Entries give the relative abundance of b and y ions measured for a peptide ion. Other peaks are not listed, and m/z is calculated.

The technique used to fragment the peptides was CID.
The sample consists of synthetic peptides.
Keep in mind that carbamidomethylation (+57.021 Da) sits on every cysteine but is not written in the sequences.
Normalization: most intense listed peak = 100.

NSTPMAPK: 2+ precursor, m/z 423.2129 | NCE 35
147.113 15 y1
202.082 51 b2
244.166 25 y2
272.152 11 y5^2
303.130 22 b3
315.203 10 y3
322.675 10 y6^2
400.183 19 b4
446.243 2 y4
531.223 12 b5
543.296 100 y5
602.260 19 b6
644.344 92 y6
699.313 17 b7
731.376 22 y7

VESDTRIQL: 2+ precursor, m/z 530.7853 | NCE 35
229.118 37 b2
260.160 6 y2
315.700 1 y5^2
316.150 4 b3
344.667 1 b6^2
373.214 5 y6^2
373.245 5 y3
401.209 2 b7^2
416.730 3 y7^2
431.177 5 b4
465.238 72 b8^2
481.251 4 y8^2
529.346 1 y4
532.225 1 b5
630.393 12 y5
688.326 10 b6
745.420 8 y6
801.410 21 b7
832.452 100 y7
929.469 4 b8
961.495 3 y8

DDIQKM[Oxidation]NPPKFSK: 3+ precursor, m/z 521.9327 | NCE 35
147.113 1 y1
191.110 1 y3^2
231.061 18 b2
234.145 5 y2
255.158 1 y4^2
303.684 2 y5^2
344.145 21 b3
352.211 58 y6^2
374.171 4 b6^2
381.213 11 y3
409.232 14 y7^2
431.192 8 b7^2
472.204 14 b4
479.719 5 b8^2
482.750 19 y8^2
509.308 5 y4
528.245 3 b9^2
546.797 44 y9^2
600.299 5 b5
606.361 56 y5
610.826 89 y10^2
665.827 9 b11^2
667.368 100 y11^2
703.414 50 y6
709.343 28 b12^2
724.882 7 y12^2
747.334 10 b6
817.457 9 y7
861.377 33 b7
958.430 1 b8
964.492 6 y8
1055.483 1 b9
1092.587 1 y9

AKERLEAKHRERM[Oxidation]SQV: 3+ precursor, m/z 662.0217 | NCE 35
200.139 1 b2
243.145 1 b4^2
329.182 1 b3
333.177 1 y3
364.208 1 b6^2
461.232 1 y7^2
463.775 1 b8^2
480.212 2 y4
485.283 2 b4
529.762 4 y8^2
532.304 1 b9^2
598.367 4 b5
610.355 4 b10^2
629.328 100 y10^2
636.313 10 y5
674.876 10 b11^2
693.849 1 y11^2
727.410 19 b6
750.391 6 y12^2
752.926 4 b12^2
765.356 1 y6
798.447 1 b7
828.442 2 y13^2
869.960 1 b14^2
921.457 1 y7
926.542 4 b8
957.010 1 y15^2
1058.516 1 y8
1063.601 1 b9
1219.702 1 b10
1257.648 1 y10

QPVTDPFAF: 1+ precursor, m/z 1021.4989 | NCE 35
325.187 1 b3
384.192 3 y3
426.235 2 b4
481.245 60 y4
541.262 21 b5
596.271 7 y5
638.314 4 b6
697.319 14 y6
785.383 9 b7
796.388 4 y7
856.420 100 b8
893.440 7 y8

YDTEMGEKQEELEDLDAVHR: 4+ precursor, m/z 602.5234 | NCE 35
175.119 2 y1
199.775 1 y5^3
206.127 1 y3^2
241.645 4 y4^2
279.098 23 b2
299.159 4 y5^2
312.178 9 y2
355.701 8 y6^2
356.521 5 y9^3
380.145 4 b3
399.535 3 y10^3
411.246 13 y3
442.549 2 y11^3
477.697 8 b8^2
477.736 8 y8^2
482.283 14 y4
485.235 4 y12^3
509.188 6 b4
527.934 3 y13^3
534.278 13 y9^2
541.727 10 b9^2
570.948 11 y14^3
589.955 60 y15^3
597.310 16 y5
606.248 1 b10^2
633.635 61 y16^3
640.228 4 b5
663.320 12 y11^2
670.769 11 b11^2
676.649 26 y17^3
748.674 100 y19^3
791.833 13 b13^2
825.421 6 y7
826.292 8 b7
849.346 13 b14^2
855.918 3 y14^2
884.429 4 y15^2
905.888 1 b15^2
949.949 2 y16^2
954.387 11 b8
954.464 11 y8
963.401 7 b16^2
998.920 1 b17^2
1014.471 1 y17^2
1048.454 1 b18^2
1067.548 1 y9
1082.446 1 b9
1196.591 1 y10
1211.489 1 b10
1325.633 1 y11
1340.531 1 b11

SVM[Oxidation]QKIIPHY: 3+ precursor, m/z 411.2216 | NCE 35
160.074 2 y2^2
182.081 7 y1
187.108 10 b2
208.600 1 y3^2
265.142 1 y4^2
295.652 3 b5^2
319.140 7 y2
321.684 1 y5^2
334.143 1 b3
352.194 6 b6^2
408.736 1 b7^2
416.193 10 y3
449.761 3 y7^2
457.262 1 b8^2
462.202 1 b4
523.279 100 y8^2
525.792 12 b9^2
529.277 12 y4
572.813 5 y9^2
590.297 5 b5
642.361 4 y5
703.381 8 b6
770.456 1 y6
816.465 1 b7

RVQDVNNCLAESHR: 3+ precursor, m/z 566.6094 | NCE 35
175.119 3 y1
192.621 1 b3^2
200.109 1 y3^2
250.135 1 b4^2
256.177 3 b2
264.630 1 y4^2
300.148 8 y5^2
312.178 4 y2
356.690 5 y6^2
384.235 8 b3
399.210 24 y3
413.712 18 b7^2
436.706 6 y7^2
493.727 46 y8^2
499.262 26 b4
528.253 47 y4
550.269 12 b9^2
550.749 12 y9^2
585.788 5 b10^2
598.331 20 b5
599.290 100 y5
600.283 44 y10^2
650.309 1 b11^2
657.796 2 y11^2
712.374 55 y6
721.826 1 y12^2
762.355 5 b13^2
771.360 4 y13^2
826.417 11 b7
872.404 8 y7
986.447 15 y8
1099.531 4 b9
1100.490 3 y9
1170.568 1 b10
1299.611 1 b11
1386.643 1 b12

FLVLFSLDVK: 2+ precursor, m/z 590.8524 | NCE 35
246.181 7 y2
261.160 53 b2
281.166 1 y5^2
360.228 45 b3
361.208 23 y3
411.242 1 y7^2
460.776 8 y8^2
473.312 27 b4
474.292 16 y4
517.318 1 y9^2
561.324 29 y5
620.381 13 b5
707.413 6 b6
708.393 77 y6
820.497 5 b7
821.477 75 y7
920.545 100 y8
935.524 9 b8
1033.629 2 y9
1034.592 6 b9

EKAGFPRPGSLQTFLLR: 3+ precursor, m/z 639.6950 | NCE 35
201.147 1 y3^2
258.145 2 b2
274.681 1 y4^2
288.203 1 y2
315.666 1 b6^2
325.205 1 y5^2
329.182 2 b3
386.203 1 b4
389.235 1 y6^2
393.716 1 b7^2
401.287 2 y3
442.243 1 b8^2
445.777 1 y7^2
470.754 1 b9^2
489.293 1 y8^2
514.270 1 b10^2
517.803 1 y9^2
533.272 3 b5
548.355 5 y4
566.330 6 y10^2
570.812 2 b11^2
630.325 11 b6
644.380 2 y11^2
649.403 7 y5
685.365 1 b13^2
692.907 100 y12^2
758.899 1 b14^2
766.441 12 y13^2
777.462 3 y6
786.426 1 b7
794.952 35 y14^2
815.441 1 b15^2
830.470 86 y15^2
871.983 1 b16^2
883.478 1 b8
890.546 1 y7
894.518 1 y16^2
940.500 1 b9
977.578 1 y8
1027.532 1 b10
1034.599 1 y9
1131.652 1 y10
1384.806 1 y12

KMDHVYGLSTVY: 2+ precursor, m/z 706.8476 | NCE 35
260.143 1 b2
281.150 3 y2
375.170 1 b3
382.197 1 y3
416.195 1 b7^2
469.229 3 y4
472.737 3 b8^2
512.229 3 b4
516.253 3 b9^2
566.776 17 b10^2
577.280 1 y10^2
582.313 1 y5
611.297 11 b5
616.311 100 b11^2
639.335 2 y6
774.360 8 b6
802.398 6 y7
831.382 2 b7
901.467 1 y8
944.466 16 b8
1031.498 4 b9
1038.526 1 y9
1132.546 5 b10
1153.552 1 y10
1231.614 2 b11
1284.593 1 y11

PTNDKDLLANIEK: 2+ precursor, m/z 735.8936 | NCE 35
276.155 23 y2
313.151 6 b3
344.205 1 y6^2
389.239 13 y3
428.178 53 b4
449.237 1 b8^2
458.261 1 y8^2
503.282 36 y4
522.308 8 y9^2
541.777 9 b10^2
556.273 31 b5
574.320 62 y5
579.822 4 y10^2
598.320 12 b11^2
636.843 83 y11^2
662.841 18 b12^2
671.299 34 b6
687.367 100 y12^2
687.404 100 y6
784.384 22 b7
800.488 59 y7
897.468 36 b8
915.515 74 y8
968.505 30 b9
1043.609 59 y9
1082.548 19 b10
1158.636 16 y10
1195.632 35 b11
1272.679 12 y11
1324.674 24 b12
1373.727 1 y12

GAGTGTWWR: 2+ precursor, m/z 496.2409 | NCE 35
175.119 13 y1
186.087 5 b3
287.135 38 b4
324.666 1 y4^2
344.156 10 b5
353.177 1 y5^2
361.198 35 y2
403.701 8 y6^2
432.212 67 y7^2
445.204 10 b6
467.730 28 y8^2
547.278 41 y3
631.283 9 b7
648.325 31 y4
705.347 100 y5
806.394 12 y6
817.363 8 b8
863.416 30 y7
934.453 1 y8